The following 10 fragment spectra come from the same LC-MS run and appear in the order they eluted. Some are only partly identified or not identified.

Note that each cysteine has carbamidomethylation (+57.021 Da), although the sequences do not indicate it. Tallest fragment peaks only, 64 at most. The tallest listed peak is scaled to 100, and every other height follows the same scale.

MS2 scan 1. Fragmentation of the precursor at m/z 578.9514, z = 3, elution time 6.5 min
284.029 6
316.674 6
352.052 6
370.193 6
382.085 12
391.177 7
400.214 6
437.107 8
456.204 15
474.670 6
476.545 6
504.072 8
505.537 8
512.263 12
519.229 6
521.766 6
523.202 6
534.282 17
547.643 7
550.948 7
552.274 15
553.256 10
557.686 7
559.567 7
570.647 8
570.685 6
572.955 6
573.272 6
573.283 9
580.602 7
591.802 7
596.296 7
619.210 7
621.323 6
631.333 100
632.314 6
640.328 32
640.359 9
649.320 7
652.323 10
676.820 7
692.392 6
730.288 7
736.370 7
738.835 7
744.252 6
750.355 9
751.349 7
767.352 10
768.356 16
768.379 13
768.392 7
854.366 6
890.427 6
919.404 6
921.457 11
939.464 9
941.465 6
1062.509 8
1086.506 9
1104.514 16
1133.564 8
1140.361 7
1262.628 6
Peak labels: 534.282 y6 | 631.333 y7 +P | 768.392 y8 +H | 591.802 y12^2 | 640.328 y13^2 +P | 456.204 b4 | 553.256 b5 +P | 652.323 b6 +V | 767.352 b7 +D | 1104.514 b10 +SLH | 1262.628 y13-NH3 | 1086.506 b10-H2O | 750.355 b15-H2O^2 | 572.955 parent-H2O^3 | 573.283 parent-NH3^3 | 512.263 int. PVDSL | 649.320 int. PVDSLH
Top hit: [-18.0106]-ESEKPVDSLHPGSATAK [outside chance]

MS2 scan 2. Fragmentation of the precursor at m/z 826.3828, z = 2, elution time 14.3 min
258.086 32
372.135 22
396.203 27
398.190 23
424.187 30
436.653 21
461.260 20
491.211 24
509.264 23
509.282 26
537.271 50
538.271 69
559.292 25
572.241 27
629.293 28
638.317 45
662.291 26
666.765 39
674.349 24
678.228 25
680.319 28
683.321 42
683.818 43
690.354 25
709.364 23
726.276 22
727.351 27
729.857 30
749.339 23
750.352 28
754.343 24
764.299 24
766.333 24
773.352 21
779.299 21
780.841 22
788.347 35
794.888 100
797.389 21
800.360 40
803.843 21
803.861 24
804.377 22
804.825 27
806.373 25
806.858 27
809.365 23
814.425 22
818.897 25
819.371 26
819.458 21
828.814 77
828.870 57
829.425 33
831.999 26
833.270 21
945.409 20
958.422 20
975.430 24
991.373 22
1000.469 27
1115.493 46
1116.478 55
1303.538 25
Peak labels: 1115.493 y10 | 683.321 y12^2 +HI | 424.187 b4 | 537.271 b5 +I | 638.317 b6 +T | 683.818 y12^2 iso1
Top hit: SQAHITASM[+15.9949]TMTTQK [uncertain]; else SQAHITASMTM[+15.9949]TTQK [outside chance]

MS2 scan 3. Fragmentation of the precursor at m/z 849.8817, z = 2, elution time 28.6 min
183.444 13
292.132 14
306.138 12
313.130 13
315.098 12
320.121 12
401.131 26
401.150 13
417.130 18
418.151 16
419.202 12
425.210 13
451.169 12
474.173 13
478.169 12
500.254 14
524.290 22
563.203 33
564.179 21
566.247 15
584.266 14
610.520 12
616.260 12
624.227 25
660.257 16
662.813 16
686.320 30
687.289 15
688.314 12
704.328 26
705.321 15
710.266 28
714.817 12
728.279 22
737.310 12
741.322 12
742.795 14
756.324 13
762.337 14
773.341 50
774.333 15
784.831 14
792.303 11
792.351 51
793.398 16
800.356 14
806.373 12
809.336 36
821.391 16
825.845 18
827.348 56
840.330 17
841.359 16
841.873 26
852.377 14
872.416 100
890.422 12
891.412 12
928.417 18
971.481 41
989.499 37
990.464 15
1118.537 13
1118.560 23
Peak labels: 704.328 y6 | 773.341 y7 +S[-18.0106] | 872.416 y8 +V | 971.481 y9 +V | 1118.560 y10 +F | 806.373 y14^2 | 418.151 b4 | 728.279 b6 +YF | 827.348 b7 +V | 616.260 y5-NH3 | 686.320 y6-H2O | 687.289 y6-NH3 | 756.324 y7-NH3 | 401.131 b4-NH3 | 563.203 b5-H2O | 564.179 b5-NH3 | 710.266 b6-H2O | 809.336 b7-H2O | 841.359 parent-NH3^2
Top hit: SQDSYFVVS[-18.0106]ATNENR [favoured]; else SQDSYFVVSAT[-18.0106]NENR [outside chance]

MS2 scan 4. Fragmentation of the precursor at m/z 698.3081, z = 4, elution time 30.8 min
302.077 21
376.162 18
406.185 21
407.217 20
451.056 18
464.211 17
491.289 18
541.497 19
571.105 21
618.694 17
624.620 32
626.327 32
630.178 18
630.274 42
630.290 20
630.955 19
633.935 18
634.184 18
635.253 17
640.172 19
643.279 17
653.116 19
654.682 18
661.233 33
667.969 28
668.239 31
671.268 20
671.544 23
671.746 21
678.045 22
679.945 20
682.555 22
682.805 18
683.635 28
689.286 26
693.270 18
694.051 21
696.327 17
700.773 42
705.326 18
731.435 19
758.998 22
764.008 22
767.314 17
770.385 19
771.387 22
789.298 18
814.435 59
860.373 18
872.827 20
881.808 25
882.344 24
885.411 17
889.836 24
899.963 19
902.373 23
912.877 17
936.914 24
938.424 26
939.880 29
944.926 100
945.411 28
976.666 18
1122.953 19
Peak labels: 626.327 y5 | 770.385 y7 +GS | 885.411 y8 +D | 944.926 y17^2 | 630.290 y17^3 | 667.969 y18^3 +L | 764.008 y20^3 +CQ | 661.233 b7 | 789.298 b8 +Q | 902.373 b9 +L | 696.327 y6-NH3 | 682.805 y12-NH3^2 | 694.051 parent-NH3^4
Top hit: AS[-18.0106]GM[+15.9949]GVCQLPGESHYVSFDGSNHSIR [outside chance]

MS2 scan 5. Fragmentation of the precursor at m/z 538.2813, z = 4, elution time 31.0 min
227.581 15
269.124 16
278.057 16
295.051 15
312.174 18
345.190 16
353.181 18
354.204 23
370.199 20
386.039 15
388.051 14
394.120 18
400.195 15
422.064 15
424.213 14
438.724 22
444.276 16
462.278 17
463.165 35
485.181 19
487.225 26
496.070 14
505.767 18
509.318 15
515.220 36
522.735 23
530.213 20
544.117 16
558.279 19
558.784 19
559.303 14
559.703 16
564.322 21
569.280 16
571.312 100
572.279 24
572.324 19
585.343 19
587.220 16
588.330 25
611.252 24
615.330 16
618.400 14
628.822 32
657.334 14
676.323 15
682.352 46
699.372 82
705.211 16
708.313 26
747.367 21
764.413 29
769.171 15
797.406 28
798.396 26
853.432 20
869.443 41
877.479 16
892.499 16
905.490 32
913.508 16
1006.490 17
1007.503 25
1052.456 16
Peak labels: no ion series assigned
Top hit: no reliable match

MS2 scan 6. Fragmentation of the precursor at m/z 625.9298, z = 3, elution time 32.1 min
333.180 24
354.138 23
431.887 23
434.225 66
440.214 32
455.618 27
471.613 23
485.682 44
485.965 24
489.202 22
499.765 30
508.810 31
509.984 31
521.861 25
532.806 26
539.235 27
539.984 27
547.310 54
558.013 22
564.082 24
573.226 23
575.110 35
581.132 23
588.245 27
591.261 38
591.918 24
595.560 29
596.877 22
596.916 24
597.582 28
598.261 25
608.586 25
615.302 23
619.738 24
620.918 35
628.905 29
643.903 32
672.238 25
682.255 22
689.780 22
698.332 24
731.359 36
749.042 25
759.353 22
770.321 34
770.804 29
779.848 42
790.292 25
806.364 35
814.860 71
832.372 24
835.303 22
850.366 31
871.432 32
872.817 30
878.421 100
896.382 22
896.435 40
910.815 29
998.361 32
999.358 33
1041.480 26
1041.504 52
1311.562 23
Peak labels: 333.180 y3 +TGR | 434.225 y4 +T | 547.310 y5 +L | 731.359 y7 +S[-18.0106]D | 878.421 y8 +F | 1041.504 y9 +Y | 814.860 y14^2 | 672.238 b6 | 835.303 b7 +Y | 998.361 b8 +Y | 573.226 b9^2 +F | 806.364 y14-NH3^2 | 354.138 int. TDH | 999.358 b8 iso1
Top hit: SCATDHYYFS[-18.0106]DLTTGR [outside chance]; else SCATDHYYFSD[-18.0106]LTTGR [outside chance]

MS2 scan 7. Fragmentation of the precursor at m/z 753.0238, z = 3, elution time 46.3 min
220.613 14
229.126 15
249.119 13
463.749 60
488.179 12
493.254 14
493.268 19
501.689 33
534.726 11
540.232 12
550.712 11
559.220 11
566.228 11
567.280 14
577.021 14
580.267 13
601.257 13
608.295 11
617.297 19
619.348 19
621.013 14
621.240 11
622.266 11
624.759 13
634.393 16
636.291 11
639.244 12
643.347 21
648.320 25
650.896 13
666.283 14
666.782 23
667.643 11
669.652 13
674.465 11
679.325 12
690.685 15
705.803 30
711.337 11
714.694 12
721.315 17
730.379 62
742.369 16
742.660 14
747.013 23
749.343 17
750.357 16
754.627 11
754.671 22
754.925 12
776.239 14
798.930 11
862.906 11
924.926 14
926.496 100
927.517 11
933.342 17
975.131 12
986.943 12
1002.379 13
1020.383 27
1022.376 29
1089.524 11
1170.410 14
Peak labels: 229.126 y4^2 | 643.347 y6 +VS | 730.379 y7 +S | 926.496 y9 +PV | 463.749 y9^2 | 619.348 y12^2 +PLT | 933.342 b8 | 1020.383 b9 +S | 559.220 b10^2 +P | 666.283 b12^2 +LT | 220.613 y4-NH3^2 | 621.240 b6-H3PO4 | 1002.379 b9-H2O | 501.689 b9-H2O^2 | 617.297 b12-H3PO4^2 | 705.803 b13-H2O^2 | 747.013 parent-H2O^3
Top hit: MGS[+79.9663]HEPTISPLTPVSVSPANR [uncertain]; else MGSHEPT[+79.9663]ISPLTPVSVSPANR [outside chance]; else MGSHEPTIS[+79.9663]PLTPVSVSPANR [outside chance]

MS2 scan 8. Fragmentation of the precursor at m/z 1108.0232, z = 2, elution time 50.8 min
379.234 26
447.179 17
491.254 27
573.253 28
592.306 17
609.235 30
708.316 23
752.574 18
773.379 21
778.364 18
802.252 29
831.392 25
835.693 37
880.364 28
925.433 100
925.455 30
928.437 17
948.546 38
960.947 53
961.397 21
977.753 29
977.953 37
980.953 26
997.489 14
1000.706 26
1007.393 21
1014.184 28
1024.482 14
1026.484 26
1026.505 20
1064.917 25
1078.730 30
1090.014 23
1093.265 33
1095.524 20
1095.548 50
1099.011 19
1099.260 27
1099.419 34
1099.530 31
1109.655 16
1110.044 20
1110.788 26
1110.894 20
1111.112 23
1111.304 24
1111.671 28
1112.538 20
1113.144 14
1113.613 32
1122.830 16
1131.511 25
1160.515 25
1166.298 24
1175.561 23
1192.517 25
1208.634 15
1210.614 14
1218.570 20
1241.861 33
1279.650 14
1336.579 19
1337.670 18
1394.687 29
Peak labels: 491.254 y4 | 592.306 y5 +T | 778.364 y7 +DA | 925.433 y8 +F | 1095.548 y10 +AV | 1208.634 y11 +I | 1337.670 y12 +Q[+0.9840] | 1394.687 y13 +G | 1099.011 parent-H2O^2 | 1099.530 parent-NH3^2
Top hit: AYLTEENGQ[+0.9840]IAVFDATNTTR [probable]

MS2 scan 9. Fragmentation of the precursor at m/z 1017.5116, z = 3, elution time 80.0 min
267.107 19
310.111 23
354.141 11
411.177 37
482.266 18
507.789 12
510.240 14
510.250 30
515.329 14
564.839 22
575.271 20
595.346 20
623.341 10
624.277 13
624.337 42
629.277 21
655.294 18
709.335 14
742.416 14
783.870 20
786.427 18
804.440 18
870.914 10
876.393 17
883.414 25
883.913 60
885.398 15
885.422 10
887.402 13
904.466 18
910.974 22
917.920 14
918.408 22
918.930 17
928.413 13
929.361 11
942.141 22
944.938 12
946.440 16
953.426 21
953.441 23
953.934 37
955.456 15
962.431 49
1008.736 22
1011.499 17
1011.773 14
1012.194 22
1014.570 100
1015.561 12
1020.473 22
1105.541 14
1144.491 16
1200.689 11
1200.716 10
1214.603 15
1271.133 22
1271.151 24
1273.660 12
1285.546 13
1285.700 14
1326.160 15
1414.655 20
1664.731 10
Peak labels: 804.440 y8 | 1014.570 y10 +PI | 507.789 y10^2 | 1285.700 y13 +SAL | 1214.603 y23^2 | 1271.151 y24^2 +I | 904.466 y26^3 +AV | 411.177 b4 | 510.250 b5 +V | 623.341 b6 +I | 1664.731 b15 | 883.414 b16^2 +T | 962.431 b18^2 +SA | 786.427 y8-H2O | 742.416 y15-NH3^2 | 917.920 b17-H2O^2 | 918.408 b17-NH3^2 | 953.441 b18-H2O^2 | 953.934 b18-NH3^2 | 1011.499 parent-H2O^3
Top hit: [-18.0106]-EVEAVIPDHCIFASNTSALPISEIAAVSK [uncertain]

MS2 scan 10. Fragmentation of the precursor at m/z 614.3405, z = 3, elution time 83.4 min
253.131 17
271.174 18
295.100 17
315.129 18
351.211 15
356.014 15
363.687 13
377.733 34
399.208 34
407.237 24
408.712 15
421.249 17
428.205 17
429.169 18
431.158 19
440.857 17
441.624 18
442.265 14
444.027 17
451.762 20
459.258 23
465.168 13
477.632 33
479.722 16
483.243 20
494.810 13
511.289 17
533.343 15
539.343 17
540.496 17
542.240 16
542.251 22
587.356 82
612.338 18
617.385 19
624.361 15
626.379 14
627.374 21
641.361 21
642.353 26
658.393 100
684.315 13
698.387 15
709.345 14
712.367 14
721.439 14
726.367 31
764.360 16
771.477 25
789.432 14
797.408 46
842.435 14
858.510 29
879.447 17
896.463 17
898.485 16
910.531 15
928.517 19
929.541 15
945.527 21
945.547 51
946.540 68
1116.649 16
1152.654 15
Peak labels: 587.356 y4 | 658.393 y5 +A | 771.477 y6 +I | 858.510 y7 +S | 945.547 y8 +S | 429.169 b5 | 542.251 b6 +I | 726.367 b8 +LA | 797.408 b9 +A | 271.174 y2-NH3 | 641.361 y5-NH3 | 377.733 y6-NH3^2 | 421.249 y7-NH3^2 | 928.517 y8-NH3 | 709.345 b8-NH3 | 879.447 b10-NH3 | 315.129 int. DGAA
Top hit: NDGAAILAAVSSIAQK[+43.0058]IR [probable]

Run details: Sample conditions: organism: Macaca fascicularis; material: sperm. Protease: trypsin. Spectrometer: timsTOF Pro.